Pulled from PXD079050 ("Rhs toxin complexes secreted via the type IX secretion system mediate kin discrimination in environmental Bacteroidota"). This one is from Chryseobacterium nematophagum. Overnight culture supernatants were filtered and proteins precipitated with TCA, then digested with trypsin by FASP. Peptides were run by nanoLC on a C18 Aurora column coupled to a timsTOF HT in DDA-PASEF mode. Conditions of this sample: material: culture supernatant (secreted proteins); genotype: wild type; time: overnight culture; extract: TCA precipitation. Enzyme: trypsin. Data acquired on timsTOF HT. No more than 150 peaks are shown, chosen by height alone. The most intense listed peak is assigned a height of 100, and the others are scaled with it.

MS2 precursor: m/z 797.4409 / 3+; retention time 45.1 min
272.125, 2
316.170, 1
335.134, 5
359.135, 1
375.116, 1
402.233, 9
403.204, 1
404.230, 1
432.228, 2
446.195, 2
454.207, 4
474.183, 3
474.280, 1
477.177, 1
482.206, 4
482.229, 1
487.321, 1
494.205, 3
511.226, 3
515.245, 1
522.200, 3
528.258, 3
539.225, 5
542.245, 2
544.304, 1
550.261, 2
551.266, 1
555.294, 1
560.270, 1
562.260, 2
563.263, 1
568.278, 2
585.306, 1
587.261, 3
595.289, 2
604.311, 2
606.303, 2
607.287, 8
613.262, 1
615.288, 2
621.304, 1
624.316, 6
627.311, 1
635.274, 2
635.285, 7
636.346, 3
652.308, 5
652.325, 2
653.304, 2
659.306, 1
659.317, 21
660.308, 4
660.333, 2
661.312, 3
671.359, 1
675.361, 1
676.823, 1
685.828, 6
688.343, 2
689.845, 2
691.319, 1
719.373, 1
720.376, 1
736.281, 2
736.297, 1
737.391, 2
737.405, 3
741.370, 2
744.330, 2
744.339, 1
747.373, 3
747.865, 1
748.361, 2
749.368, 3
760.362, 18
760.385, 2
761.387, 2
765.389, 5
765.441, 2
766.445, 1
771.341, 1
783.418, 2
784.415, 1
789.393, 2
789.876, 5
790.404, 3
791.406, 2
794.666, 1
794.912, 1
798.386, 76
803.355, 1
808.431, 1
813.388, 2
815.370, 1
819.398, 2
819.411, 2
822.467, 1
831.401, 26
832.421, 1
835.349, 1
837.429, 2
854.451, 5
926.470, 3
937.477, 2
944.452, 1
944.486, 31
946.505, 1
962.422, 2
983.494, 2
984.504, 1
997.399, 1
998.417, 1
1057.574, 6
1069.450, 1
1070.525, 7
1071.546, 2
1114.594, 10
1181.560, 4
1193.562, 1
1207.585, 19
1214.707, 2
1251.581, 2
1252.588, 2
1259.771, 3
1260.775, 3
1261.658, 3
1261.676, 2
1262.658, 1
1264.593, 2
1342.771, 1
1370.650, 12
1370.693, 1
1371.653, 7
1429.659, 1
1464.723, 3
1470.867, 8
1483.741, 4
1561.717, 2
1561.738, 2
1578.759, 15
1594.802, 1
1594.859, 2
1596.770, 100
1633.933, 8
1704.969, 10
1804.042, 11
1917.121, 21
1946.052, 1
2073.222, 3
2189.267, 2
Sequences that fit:
- SDDGVLVAYPNPAKDYLIIKAK - 90%
Precursor error: +4.8 ppm; Matched intensity: 10%; Bonds covered: 8 of 21; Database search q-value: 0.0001; Residues the ladder does not order: S1-D3, P10-N11, P12-K22
Peak annotations: 375.116 b4, 474.183 b5, 1259.771 y11, 1260.775 y11+i, 1470.867 y13, 1633.933 y14, 1704.969 y15, 1804.042 y16, 1917.121 y17, 2073.222 y19
Looks chimeric with: GYNFGILATPC(cam)PGTK (2+, m/z 798.39): 335.134 b3, 402.233 y4, 482.206 b4, 539.225 b5, 652.308 b6, 659.317 y6, 760.362 y7, 765.389 b7, 831.401 y8, 937.477 b9, 944.486 y9, 1057.574 y10, 1114.594 y11, 1261.658 y12